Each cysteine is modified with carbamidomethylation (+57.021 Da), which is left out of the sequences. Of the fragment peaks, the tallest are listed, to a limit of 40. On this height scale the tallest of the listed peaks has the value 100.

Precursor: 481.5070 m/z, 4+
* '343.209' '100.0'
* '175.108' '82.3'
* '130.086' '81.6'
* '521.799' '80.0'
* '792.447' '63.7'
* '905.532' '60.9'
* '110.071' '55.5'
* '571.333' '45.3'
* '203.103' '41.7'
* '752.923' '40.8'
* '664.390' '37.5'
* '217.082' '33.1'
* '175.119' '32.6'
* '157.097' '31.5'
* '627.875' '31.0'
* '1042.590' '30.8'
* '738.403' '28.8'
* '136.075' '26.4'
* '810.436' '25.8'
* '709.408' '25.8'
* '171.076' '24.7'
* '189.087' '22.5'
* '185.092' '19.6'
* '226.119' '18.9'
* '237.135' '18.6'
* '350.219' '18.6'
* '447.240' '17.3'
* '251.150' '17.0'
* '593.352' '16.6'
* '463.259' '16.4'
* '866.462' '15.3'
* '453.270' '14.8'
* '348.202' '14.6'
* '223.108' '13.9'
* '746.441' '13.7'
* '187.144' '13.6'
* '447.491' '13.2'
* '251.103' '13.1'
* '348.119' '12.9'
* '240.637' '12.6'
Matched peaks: y1 at 175.119 | y3 at 343.209 | y4++ at 240.637 | y5 at 593.352 | y6 at 664.390 | y7 at 792.447 | y8 at 905.532 | y8++ at 453.270 | y9 at 1042.590 | y9++ at 521.799 | y9+++ at 348.202 | y10++ at 571.333 | y11++ at 627.875 | y12++ at 709.408 | y13++ at 752.923 | y14++ at 810.436 | b2 at 203.103 | b2-H2O at 185.092 | a2 at 175.108 | int. TD-CO at 189.087 | int. TD at 217.082 | int. SY-CO at 223.108 | int. VH at 237.135 | int. SY at 251.103 | int. HL at 251.150 | int. IVH at 350.219 | imm H at 110.071 | imm Y at 136.075
Plausible peptides:
1) TTTDSYIVHLQAIHPAR (0.99)
Mods: none; Formula: C85H135N25O26; Monoisotopic mass: 1922.0010 Da; Precursor mass error: -1.1 ppm; Matched intensity: 78%; Bonds covered: 14 of 16; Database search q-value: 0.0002; Neutral mass: 1921.999 Da; Residues the ladder does not order: P15-A16

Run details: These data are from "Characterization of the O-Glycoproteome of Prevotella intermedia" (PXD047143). Sample origin: Prevotella intermedia ATCC 25611 = DSM 20706. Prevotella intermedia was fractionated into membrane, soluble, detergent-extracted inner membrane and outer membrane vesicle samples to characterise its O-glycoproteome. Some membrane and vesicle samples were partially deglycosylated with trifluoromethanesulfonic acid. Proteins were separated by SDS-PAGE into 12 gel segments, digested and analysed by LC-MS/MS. The sample: strain: ATCC 25611. The peptides result from digestion with trypsin. Fragment spectra were generated by HCD and measured on Orbitrap Fusion Lumos.